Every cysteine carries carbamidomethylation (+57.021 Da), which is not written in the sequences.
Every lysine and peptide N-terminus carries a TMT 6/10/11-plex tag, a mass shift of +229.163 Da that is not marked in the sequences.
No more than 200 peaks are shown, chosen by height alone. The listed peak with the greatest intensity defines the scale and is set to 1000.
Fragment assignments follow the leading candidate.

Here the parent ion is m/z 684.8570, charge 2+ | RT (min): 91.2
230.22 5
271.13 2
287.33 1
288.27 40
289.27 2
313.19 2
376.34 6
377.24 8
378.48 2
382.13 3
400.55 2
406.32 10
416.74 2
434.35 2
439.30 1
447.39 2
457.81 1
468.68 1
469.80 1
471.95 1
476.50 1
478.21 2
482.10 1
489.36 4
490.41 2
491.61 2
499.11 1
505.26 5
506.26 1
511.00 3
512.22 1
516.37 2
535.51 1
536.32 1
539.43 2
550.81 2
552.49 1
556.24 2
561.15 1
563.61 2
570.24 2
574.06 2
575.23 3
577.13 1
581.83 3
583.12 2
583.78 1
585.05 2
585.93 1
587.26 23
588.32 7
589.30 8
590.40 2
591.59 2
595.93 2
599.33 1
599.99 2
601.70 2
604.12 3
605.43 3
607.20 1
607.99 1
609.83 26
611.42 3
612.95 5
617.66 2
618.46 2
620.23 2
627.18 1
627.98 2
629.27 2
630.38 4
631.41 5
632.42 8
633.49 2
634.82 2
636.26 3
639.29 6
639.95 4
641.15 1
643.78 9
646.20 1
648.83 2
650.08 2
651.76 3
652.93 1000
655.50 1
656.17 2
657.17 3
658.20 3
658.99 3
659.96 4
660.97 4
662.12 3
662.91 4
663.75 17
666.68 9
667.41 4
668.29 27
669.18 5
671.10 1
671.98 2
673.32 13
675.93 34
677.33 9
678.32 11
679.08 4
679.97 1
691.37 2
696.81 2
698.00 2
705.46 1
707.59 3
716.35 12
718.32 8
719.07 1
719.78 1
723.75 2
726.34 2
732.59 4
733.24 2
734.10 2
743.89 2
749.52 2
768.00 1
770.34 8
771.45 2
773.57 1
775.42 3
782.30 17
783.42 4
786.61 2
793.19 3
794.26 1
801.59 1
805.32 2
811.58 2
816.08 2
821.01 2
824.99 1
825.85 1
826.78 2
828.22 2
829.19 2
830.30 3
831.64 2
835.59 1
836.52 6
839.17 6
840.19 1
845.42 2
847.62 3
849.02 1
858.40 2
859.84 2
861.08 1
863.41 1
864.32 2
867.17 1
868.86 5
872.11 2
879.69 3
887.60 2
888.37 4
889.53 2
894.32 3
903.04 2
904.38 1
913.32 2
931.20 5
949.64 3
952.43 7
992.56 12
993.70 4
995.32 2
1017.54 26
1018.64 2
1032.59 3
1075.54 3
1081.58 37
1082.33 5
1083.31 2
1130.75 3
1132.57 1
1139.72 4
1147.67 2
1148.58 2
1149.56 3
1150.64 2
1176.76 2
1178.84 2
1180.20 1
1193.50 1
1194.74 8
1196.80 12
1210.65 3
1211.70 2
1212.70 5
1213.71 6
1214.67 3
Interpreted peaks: 288.27 is y2+, 587.26 is y5+, 652.93 is b3+, 1081.58 is b7+, 675.93 is p-H2O++, 588.32 is y5+ M+1
Peptide call: M[Oxidation]FEEGIELR
Est. probability: 0.95
PTMs: oxidation on M1; Formula: C57[13C]4H98N13[15N]O19S; Precursor error: +2.7 ppm; Explained intensity: 63%; Cleavages seen: 3 of 8; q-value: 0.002; Protein match: Aspartate aminotransferase (PAPYR_10342, A0ABQ8U9X9); Protein's organism: Paratrimastix pyriformis; Precursor neutral mass: 1367.699 Da

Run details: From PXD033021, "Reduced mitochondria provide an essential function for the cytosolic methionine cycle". Taxon: Paratrimastix pyriformis. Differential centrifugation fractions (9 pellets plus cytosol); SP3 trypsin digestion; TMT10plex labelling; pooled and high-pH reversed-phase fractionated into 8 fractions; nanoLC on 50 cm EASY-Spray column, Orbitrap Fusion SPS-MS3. Sample details: material: cells; tmt channels: differential centrifugation subcellular fractions (LOPIT). Peptides were generated by digestion with trypsin. Precursors were fragmented using CID; instrument: Orbitrap Fusion. Fragment tolerance: 0.5 m/z.